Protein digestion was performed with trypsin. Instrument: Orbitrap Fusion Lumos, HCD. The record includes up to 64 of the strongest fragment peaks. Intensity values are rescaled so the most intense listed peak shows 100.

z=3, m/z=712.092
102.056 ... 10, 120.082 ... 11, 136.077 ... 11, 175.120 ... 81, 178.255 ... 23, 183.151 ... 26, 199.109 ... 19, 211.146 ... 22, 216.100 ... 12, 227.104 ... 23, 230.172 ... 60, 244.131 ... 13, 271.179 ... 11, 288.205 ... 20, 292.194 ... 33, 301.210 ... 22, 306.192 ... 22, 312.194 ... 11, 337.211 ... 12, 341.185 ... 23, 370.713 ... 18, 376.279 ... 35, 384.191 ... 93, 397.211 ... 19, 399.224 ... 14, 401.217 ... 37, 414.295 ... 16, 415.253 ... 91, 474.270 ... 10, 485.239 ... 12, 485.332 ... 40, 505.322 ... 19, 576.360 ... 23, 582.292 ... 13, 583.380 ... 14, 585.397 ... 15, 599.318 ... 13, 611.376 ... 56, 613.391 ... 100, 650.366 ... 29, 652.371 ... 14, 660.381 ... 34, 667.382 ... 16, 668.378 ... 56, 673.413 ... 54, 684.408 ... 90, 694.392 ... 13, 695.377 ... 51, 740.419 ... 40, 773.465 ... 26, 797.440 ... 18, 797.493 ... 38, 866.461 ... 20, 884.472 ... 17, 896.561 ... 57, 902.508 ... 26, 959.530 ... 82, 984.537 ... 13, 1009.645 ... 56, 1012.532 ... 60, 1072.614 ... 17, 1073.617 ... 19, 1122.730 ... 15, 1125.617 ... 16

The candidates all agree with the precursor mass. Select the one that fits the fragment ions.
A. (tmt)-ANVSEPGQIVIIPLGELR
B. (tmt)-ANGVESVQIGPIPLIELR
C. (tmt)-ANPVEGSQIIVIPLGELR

Which one? C, (tmt)-ANPVEGSQIIVIPLGELR. Matched b and y ion counts: 13 for A, 4 for B and 17 for C.

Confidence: 0.99
Fragment matches: 102.056 (immonium E), 175.120 (y1), 230.172 (tag ion), 271.179 (y2-NH3), 288.205 (y2), 301.210 (b1), 397.211 (int(PLGE)), 415.253 (b2), 474.270 (y4), 505.322 (y9²⁺), 583.380 (a4), 611.376 (b4), 667.382 (y6-NH3), 684.408 (y6), 740.419 (b5), 797.440 (b6), 797.493 (y7), 866.461 (b7-H2O), 884.472 (b7), 896.561 (y8), 984.537 (a8), 1009.645 (y9), 1012.532 (b8), 1122.730 (y10), 1125.617 (b9)